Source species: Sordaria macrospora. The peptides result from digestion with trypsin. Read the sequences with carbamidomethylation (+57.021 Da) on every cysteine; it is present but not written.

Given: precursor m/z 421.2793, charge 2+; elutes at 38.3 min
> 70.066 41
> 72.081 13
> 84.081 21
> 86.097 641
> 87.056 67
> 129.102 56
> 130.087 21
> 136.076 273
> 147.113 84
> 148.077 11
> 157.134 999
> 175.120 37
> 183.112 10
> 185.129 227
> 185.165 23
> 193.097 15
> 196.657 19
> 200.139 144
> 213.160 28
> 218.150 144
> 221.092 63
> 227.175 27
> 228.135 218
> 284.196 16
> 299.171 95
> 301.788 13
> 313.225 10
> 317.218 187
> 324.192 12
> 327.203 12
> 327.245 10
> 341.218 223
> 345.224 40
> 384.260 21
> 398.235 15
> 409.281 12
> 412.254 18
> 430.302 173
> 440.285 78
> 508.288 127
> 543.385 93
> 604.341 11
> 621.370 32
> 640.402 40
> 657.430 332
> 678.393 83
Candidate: ALNIIVAK - 99%
Molecular formula: C39H72N10O10 | Precursor mass error: +0.9 ppm | Cleavages seen: 6 of 7 | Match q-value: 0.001 | Protein: Short chain dehydrogenase (SMACR_01191, A0A8S8ZXZ9) | Measured neutral mass: 840.544 Da | Termini: one end was not made by the enzyme | Stretches of unproven order: A1-L2
Assigned peaks:
ion	m/z
imm(V)	72.08
imm(K-NH3)	84.08
imm(L/I)	86.10
imm(N)	87.06
y1-H2O	129.10
y1-NH3	130.09
y1	147.11
a2	157.13
b2	185.13
int. IV-CO	185.17
y2-H2O	200.14
int. IV	213.16
y2	218.15
int. II	227.18
int. LN	228.14
int. IVA	284.20
b3	299.17
y3	317.22
int. LNI	341.22
a4	384.26
b4	412.25
y4	430.30
int. NIIV	440.29
y5	543.39
y6-NH3	640.40
y6	657.43